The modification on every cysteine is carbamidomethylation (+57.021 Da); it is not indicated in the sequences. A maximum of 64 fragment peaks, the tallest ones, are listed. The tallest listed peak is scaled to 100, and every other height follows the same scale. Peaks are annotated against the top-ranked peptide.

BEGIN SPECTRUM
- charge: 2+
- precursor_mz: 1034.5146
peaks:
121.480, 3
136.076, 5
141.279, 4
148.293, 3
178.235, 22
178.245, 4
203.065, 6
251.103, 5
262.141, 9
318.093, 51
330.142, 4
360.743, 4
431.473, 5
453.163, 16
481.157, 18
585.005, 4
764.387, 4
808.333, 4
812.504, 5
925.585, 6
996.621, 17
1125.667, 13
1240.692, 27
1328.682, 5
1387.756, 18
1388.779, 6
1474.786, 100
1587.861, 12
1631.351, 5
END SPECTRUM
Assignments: y2 (262.141) | y7 (812.504) | y8 (925.585) | y9 (996.621) | y10 (1125.667) | y11 (1240.692) | y12 (1387.756) | y13 (1474.786) | y14 (1587.861) | b2 (203.065) | b3 (318.093) | b4 (481.157) | a4 (453.163) | imm(Y) (136.076)
ID: SDDYISFDEAIARPIIDK (very high, 99%)
Modifications: none; Calculated mass: 2067.0161 Da; Precursor error: -0.7 ppm; Protein match: Uncharacterized protein LOC113494126 isoform X1 (LOC113494126, A0A7E5VIJ3); Position in protein: 4088-4105; Protein's organism: Trichoplusia ni; Observed mass: 2067.015 Da

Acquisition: The study covers Spodoptera frugiperda and Trichoplusia ni. Recorded for this sample: strain: High Five; material: cells; extract: tryptic peptides, high pH reversed-phase prefractionated; method: MaxQuant Andromeda peak list, HCD FTMS. Enzyme used for proteolysis: trypsin. These are deconvoluted peaks, so an ion of higher charge, the precursor included, can appear at its 1+ m/z.